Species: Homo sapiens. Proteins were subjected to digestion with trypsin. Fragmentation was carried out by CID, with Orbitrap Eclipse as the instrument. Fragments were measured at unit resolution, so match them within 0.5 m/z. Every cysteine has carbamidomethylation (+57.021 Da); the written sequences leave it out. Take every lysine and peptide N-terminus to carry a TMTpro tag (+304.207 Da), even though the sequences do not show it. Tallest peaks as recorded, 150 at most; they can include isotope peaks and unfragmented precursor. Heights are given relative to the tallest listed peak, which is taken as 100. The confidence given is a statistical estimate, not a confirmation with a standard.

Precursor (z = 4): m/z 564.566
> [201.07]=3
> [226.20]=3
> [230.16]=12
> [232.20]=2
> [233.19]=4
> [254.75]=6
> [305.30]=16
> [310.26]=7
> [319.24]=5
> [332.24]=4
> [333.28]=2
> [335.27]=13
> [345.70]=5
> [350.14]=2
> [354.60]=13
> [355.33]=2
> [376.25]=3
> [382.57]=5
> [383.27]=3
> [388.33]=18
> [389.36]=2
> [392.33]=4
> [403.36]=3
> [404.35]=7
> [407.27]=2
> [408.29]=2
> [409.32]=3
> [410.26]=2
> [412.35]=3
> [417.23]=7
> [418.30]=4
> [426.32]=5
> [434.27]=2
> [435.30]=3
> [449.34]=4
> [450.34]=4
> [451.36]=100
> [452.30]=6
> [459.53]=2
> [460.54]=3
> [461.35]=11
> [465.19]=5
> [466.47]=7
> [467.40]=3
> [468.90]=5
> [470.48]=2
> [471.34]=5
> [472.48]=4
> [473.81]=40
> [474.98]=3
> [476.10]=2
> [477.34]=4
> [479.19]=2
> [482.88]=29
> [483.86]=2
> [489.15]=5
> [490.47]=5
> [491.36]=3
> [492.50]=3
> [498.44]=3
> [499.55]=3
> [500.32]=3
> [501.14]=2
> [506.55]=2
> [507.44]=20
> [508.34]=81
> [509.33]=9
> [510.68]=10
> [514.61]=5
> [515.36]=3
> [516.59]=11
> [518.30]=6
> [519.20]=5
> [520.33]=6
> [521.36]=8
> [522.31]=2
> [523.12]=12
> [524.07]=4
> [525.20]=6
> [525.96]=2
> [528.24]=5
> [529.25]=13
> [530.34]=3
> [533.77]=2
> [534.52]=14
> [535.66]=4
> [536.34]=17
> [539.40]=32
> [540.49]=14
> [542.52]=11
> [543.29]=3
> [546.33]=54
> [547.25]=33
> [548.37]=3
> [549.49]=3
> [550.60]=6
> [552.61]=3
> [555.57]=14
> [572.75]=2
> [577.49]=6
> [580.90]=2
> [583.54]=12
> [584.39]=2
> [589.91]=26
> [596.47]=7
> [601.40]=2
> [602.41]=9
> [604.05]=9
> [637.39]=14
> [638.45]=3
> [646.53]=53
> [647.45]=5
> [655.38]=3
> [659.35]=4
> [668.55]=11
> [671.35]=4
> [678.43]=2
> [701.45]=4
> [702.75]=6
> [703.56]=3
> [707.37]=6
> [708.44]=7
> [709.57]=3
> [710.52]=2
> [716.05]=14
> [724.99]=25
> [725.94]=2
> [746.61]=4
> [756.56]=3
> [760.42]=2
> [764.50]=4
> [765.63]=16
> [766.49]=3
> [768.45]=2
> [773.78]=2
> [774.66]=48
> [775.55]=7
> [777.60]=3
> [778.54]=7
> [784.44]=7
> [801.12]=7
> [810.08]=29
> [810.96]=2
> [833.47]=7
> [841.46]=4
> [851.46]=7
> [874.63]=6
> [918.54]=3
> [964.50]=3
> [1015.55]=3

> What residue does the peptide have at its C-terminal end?
That is lysine (K).

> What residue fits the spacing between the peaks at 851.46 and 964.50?
The two peaks differ by 113.04; this matches leucine or isoleucine (L/I), residue mass 113.08.

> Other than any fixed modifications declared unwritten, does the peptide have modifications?
No modification to report.

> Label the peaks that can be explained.
451.36 = y(1) +K; 508.34 = y(2) +G; 637.39 = y(3) +E; 708.44 = y(4) +A; 589.91 = y(8) 2+; 646.53 = y(9) 2+ +L; 392.33 = b(1) +S; 521.36 = b(2) +E; 707.37 = b(3) +W; 851.46 = b(5) +GS; 964.50 = b(6) +L; 482.88 = b(6) 2+; 539.40 = b(7) 2+ +L; 604.05 = b(8) 2+ +E; 668.55 = b(9) 2+ +E; 724.99 = b(10) 2+ +L; 774.66 = b(11) 2+ +V; 810.08 = b(12) 2+ +A; 716.05 = b(10)-H2O 2+; 765.63 = b(11)-H2O 2+; 452.30 = y(1) iso1; 509.33 = y(2) iso1; 522.31 = b(2) iso1; 638.45 = y(3) iso1; 709.57 = y(4) iso1

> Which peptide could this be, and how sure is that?
SEWGSLLEELVAEGK
Reliability: 0.99